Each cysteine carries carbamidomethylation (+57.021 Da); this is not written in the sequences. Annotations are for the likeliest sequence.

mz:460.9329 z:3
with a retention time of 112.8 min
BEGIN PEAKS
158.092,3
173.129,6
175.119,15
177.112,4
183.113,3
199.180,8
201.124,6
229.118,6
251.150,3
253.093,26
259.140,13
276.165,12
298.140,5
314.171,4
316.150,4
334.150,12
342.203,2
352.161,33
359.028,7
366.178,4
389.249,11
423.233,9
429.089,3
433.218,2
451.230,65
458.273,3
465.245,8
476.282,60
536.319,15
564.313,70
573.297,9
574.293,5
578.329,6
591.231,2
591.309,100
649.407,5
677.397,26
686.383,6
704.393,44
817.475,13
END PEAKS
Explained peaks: 591.31 y5, 564.31 b5, 451.23 b4, 476.28 y4, 704.39 y6, 352.16 b3, 677.40 b6, 253.09 b2, 536.32 a5, 175.12 y1, 259.14 y2-NH3, 817.48 y7, 276.17 y2, 334.15 b3-H2O, 389.25 y3, 573.30 y5-H2O, 423.23 a4, 173.13 int. SI-CO, 229.12 int. LD, 201.12 int. SI, 686.38 y6-H2O, 649.41 a6, 298.14 int. LDS-H2O, 316.15 int. LDS, 314.17 int. DVV, 458.27 y4-H2O, 158.09 y1-NH3, 183.11 int. SI-H2O, 342.20 int. LLD, 433.22 b4-H2O
Best hit: HDVVILLDSITR
Confidence in the match: 99%
PTMs: none | Elemental formula: C61H105N17O19 | Precursor error: -0.3 ppm | Source protein: Transcription termination factor Rho (rho, A0A1Z3NDS0) | Organism: Bdellovibrio bacteriovorus

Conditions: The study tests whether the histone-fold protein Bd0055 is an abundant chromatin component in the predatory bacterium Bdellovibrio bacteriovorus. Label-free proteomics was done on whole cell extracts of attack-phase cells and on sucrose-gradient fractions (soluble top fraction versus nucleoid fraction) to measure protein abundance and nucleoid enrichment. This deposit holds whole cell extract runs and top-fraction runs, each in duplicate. The sample: organism: Bdellovibrio bacteriovorus; material: cells; extract: whole cell extract; method: Q Exactive, HCD, 120 min gradient. Proteins were digested with trypsin. The fragments were produced by HCD.